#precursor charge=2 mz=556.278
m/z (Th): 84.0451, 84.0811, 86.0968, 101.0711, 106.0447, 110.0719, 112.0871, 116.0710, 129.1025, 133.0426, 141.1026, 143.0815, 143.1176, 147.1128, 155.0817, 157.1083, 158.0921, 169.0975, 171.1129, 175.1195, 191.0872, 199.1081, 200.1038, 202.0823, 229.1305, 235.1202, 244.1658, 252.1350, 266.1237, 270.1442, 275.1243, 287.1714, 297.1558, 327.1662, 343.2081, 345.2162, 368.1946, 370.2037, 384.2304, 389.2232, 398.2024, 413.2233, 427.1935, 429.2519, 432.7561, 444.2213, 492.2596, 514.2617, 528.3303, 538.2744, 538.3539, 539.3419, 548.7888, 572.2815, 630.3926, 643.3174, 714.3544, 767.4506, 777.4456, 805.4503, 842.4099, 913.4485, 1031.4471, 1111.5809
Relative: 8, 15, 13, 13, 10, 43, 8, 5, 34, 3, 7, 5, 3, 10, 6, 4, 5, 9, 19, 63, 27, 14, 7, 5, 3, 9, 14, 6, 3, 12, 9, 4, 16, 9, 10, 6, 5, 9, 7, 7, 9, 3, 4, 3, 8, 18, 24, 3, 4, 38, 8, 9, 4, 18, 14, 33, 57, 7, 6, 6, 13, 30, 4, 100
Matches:
1. TPAQAAGAPGDR	0.99
Theoretical neutral mass: 1110.5418 Da
Backbone bonds with an ion: 7 of 11
Source protein: HTH merR-type domain-containing protein (SRIMR7_35875, A0ABY3ZCN0)
Residues: 24-35
Species: Streptomyces rimosus
Observed mass: 1110.541 Da
Stretches of unproven order: T1-P2, G7-A8, P9-D11
Peak identities: y1 (175.1195), y4 (444.2213), y6 (572.2815), y7 (643.3174), y8 (714.3544), y9 (842.4099), y10 (913.4485), b2 (199.1081), b3 (270.1442), b4 (398.2024), y1-H2O (157.1083), y1-NH3 (158.0921), y4-NH3 (427.1935), b3-H2O (252.1350), a2 (171.1129), int. AAG (200.1038), int. PAQ (297.1558), int. PAQA (368.1946), Imm-Q-NH3 (84.0451), Imm-Q (101.0711), Imm-R-NH3 (112.0871)

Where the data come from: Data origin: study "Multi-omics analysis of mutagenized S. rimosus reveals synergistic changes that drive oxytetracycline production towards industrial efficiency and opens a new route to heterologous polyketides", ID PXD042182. This one is from Streptomyces rimosus subsp. rimosus. Sample details: material: cells. The digestion used trypsin. Note that the instrument was Q Exactive HF. The software merged each recognised isotope cluster into one peak at charge 1.